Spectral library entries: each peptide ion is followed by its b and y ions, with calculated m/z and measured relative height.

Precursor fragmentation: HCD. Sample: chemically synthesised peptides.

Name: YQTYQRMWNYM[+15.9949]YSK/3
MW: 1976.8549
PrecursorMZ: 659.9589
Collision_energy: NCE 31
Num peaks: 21
147.113 20 y1
199.108 1 y3++
234.145 23 y2
292.129 45 b2
354.157 1 y5++
393.177 6 b3
397.208 21 y3
544.244 9 y4
636.285 2 b9++
647.789 6 y9++
707.307 7 y5
711.818 9 y10++
791.334 3 b11++
793.350 23 y11++
821.350 10 y6
843.874 100 y12++
907.903 14 y13++
971.440 2 b7
1007.429 4 y7
1138.470 3 y8
1271.563 1 b9

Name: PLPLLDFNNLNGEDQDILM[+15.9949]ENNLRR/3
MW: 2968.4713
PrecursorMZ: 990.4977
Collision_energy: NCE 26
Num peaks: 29
175.119 6 y1
211.144 100 b2
308.197 14 b3
336.699 5 y5++
421.281 20 b4
474.738 4 y7++
531.280 5 y8++
534.365 15 b5
587.822 15 y9++
649.392 9 b6
672.390 2 y5
709.364 13 y11++
766.878 7 y12++
796.460 4 b7
831.399 2 y13++
859.910 15 y14++
916.931 33 y15++
973.473 20 y16++
1030.495 18 y17++
1061.552 2 y8
1087.516 35 y18++
1161.051 37 y19++
1174.636 4 y9
1218.564 62 y20++
1251.673 2 b11
1275.106 50 y21++
1331.648 14 y22++
1380.174 90 y23++
1417.722 4 y11

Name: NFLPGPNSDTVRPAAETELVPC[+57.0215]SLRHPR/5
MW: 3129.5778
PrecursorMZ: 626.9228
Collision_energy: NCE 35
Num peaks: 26
175.119 28 y1
262.119 49 b2
272.172 12 y2
375.203 52 b3
409.231 13 y3
463.243 4 y7++
511.769 100 y8++
561.303 31 y9++
617.846 42 y10++
682.367 17 y11++
696.709 4 y18+++
730.392 27 y19+++
732.891 21 y12++
740.373 5 b7
768.734 8 y20+++
769.392 15 b15++
797.412 8 y13++
797.745 17 y21+++
835.759 25 y22+++
868.110 5 y23+++
868.449 20 y15++
887.117 32 y24+++
916.975 18 y16++
925.478 4 y7
1005.500 24 b19++
1022.531 11 y8

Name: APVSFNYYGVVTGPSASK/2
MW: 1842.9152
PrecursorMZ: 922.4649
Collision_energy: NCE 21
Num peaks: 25
147.113 10 y1
169.097 29 b2
234.145 19 y2
268.166 37 b3
355.198 25 b4
489.267 27 y5
502.266 20 b5
546.288 65 y6
616.309 34 b6
647.336 76 y7
746.404 71 y8
779.372 45 b7
788.886 11 y15++
845.473 12 y9
886.946 40 y17++
902.494 86 y10
942.436 31 b8
999.457 12 b9
1065.557 100 y11
1098.526 32 b10
1197.594 22 b11
1228.621 34 y12
1342.664 59 y13
1489.732 24 y14
1576.764 40 y15

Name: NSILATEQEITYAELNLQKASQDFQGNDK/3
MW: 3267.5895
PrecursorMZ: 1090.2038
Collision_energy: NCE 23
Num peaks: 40
147.113 2 y1
202.082 26 b2
262.140 1 y2
315.166 100 b3
376.183 3 y3
428.250 32 b4
433.204 8 y4
499.287 13 b5
561.263 7 y5
600.335 7 b6
708.331 14 y6
729.378 3 b7
796.887 6 y14++
823.358 3 y7
853.429 4 y15++
857.436 2 b8
917.950 6 y16++
951.417 2 y8
953.469 11 y17++
986.479 7 b9
1035.000 10 y18++
1038.449 8 y9
1085.524 28 y19++
1099.563 2 b10
1109.486 9 y10
1142.066 24 y20++
1206.588 28 y21++
1237.581 6 y11
1270.617 27 y22++
1335.138 43 y23++
1363.674 4 b12
1365.639 3 y12
1385.662 85 y24++
1421.181 92 y25++
1434.711 4 b13
1477.723 72 y26++
1478.723 76 y13
1534.265 5 y27++
1592.766 4 y14
1705.850 2 y15

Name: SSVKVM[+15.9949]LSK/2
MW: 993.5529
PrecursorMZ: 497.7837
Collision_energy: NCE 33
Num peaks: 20
147.113 89 y1
175.071 58 b2
234.145 67 y2
274.140 5 b3
324.673 12 b6++
347.229 22 y3
361.217 38 y6++
381.215 4 b7++
402.235 11 b4
410.752 66 y7++
424.731 9 b8++
454.268 44 y8++
494.264 34 y4
501.303 25 b5
593.333 91 y5
648.339 27 b6
721.428 100 y6
761.423 14 b7
820.496 32 y7
907.528 4 y8

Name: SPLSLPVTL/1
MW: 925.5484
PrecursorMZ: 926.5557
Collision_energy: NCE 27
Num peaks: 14
185.092 3 b2
233.150 14 y2
298.176 30 b3
332.218 2 y3
385.208 31 b4
429.271 100 y4
498.292 40 b5
542.355 13 y5
595.345 5 b6
629.387 2 y6
694.413 11 b7
742.471 1 y7
795.461 6 b8
839.524 1 y8

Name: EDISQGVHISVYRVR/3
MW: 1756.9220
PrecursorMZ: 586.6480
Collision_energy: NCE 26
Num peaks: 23
175.119 1 y1
245.077 21 b2
274.187 1 y2
297.180 1 y4++
346.714 1 y5++
358.161 5 b3
390.230 3 y6++
445.193 2 b4
446.772 3 y7++
515.301 15 y8++
564.835 7 y9++
573.251 1 b5
593.346 64 y10++
593.352 64 y4
630.273 1 b6
657.375 32 y11++
700.891 100 y12++
757.434 28 y13++
779.452 1 y6
792.412 1 b14++
814.947 6 y14++
866.400 1 b8
892.536 1 y7

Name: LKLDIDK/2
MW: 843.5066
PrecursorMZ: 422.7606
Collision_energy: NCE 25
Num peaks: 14
147.113 12 y1
242.186 19 b2
262.140 12 y2
302.171 1 y5++
349.708 1 b6++
355.270 4 b3
366.219 33 y6++
375.224 16 y3
470.297 6 b4
490.251 14 y4
583.381 1 b5
603.335 100 y5
698.408 5 b6
731.430 19 y6

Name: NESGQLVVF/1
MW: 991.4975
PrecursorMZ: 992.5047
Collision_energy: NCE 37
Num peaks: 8
166.086 1 y1
244.093 100 b2
265.155 5 y2
331.125 26 b3
388.146 19 b4
516.205 27 b5
629.289 18 b6
728.357 3 b7